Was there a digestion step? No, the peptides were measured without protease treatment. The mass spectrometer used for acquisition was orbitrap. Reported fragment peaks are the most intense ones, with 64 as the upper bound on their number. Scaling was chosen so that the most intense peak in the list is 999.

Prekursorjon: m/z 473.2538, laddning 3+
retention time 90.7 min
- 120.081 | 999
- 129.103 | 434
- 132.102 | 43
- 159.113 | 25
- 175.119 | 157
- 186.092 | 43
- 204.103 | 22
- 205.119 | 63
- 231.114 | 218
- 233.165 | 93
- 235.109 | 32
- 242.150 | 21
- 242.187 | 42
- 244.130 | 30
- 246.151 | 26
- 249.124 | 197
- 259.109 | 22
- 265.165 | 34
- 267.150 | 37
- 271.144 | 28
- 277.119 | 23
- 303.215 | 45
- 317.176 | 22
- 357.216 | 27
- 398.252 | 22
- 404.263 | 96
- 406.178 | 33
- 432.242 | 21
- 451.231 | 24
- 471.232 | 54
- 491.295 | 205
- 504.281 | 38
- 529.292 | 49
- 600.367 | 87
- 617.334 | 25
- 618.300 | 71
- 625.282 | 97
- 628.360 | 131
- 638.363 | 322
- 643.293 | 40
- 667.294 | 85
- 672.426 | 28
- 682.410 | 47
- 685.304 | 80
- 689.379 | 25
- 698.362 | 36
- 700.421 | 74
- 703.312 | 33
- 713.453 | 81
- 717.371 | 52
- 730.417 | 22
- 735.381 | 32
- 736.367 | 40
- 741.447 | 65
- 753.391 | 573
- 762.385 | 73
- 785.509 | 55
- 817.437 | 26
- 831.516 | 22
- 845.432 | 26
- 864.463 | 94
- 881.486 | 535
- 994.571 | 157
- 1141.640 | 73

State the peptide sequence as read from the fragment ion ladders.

The uncharged mass of the precursor at m/z 473.2538 (3+) is 1416.740 Da.

y ladder, starting at 19.018 for water plus a proton, read from the C-terminus:
y1 175.119: +156.101 = R
y2 303.215: +128.096 = K
y3 404.263: +101.048 = T
y4 491.295: +87.032 = S
y5 638.363: +147.068 = F
y6 753.391: +115.028 = D
y7 881.486: +128.095 = K
y8 994.571: +113.085 = L/I
y9 1141.640: +147.069 = F
The gap from the last y ion to the whole peptide (MH+) is 276.11, which corresponds to a gap (could be E + F, in either order)

Together the steps give {276.11}FLKDFSTKR, with each open stretch written as its mass. Leu and Ile weigh the same, so both are written L.

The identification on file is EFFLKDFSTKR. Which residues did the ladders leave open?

Gap 276.11 -> EF (276.111)
Calculated mass 1416.740 Da; observed 1416.740 Da.

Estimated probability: 0.99
Marked peaks: y1 at 175.119, y2 at 303.215, y3 at 404.263, y4 at 491.295, y4++ at 246.151, y5 at 638.363, y6 at 753.391, y7 at 881.486, y8 at 994.571, y9 at 1141.640, b2 at 277.119, y6-H2O at 735.381, y6-NH3 at 736.367, y7-NH3 at 864.463, y7-H2O++ at 432.242, b2-H2O at 259.109, b3-H2O at 406.178, b6-H2O at 762.385, a2 at 249.124, FS internal at 235.109, LK internal at 242.187, KD internal at 244.130, LKD internal at 357.216, FLKD internal at 504.281, F immonium at 120.081